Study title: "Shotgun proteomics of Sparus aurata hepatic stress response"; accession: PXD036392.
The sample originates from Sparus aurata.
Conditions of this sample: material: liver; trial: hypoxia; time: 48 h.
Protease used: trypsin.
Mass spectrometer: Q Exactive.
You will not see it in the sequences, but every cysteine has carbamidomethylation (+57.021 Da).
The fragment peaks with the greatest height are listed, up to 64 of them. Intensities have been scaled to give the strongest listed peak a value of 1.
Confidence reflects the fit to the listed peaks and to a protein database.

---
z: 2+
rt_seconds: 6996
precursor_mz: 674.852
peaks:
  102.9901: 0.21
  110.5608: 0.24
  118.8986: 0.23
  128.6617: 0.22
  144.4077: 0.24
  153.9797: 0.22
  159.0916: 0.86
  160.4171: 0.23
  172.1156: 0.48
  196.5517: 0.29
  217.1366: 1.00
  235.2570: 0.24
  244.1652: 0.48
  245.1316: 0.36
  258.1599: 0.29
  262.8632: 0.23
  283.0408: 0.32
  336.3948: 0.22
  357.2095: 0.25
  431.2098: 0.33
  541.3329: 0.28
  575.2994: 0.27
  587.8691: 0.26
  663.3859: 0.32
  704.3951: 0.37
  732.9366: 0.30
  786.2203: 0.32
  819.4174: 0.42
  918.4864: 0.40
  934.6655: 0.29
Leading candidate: MIWVDYPSLPK
Probability correct: 99%
Lower-ranked matches: none found
Modified residues: none; Monoisotopic mass: 1347.6897 Da; Share of listed intensity explained: 44%; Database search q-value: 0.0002; Protein match: Pyruvate kinase (PKLR, A0A671X2R5); Order not fixed by the main ion series: M1-I2, P7-L9, P10-K11
Assignments: 217.1366: a2 | 159.0916: immonium W | 244.1652: y2 | 819.4174: y7 | 918.4864: y8 | 704.3951: y6 | 245.1316: b2 | 431.2098: b3 | 541.3329: y5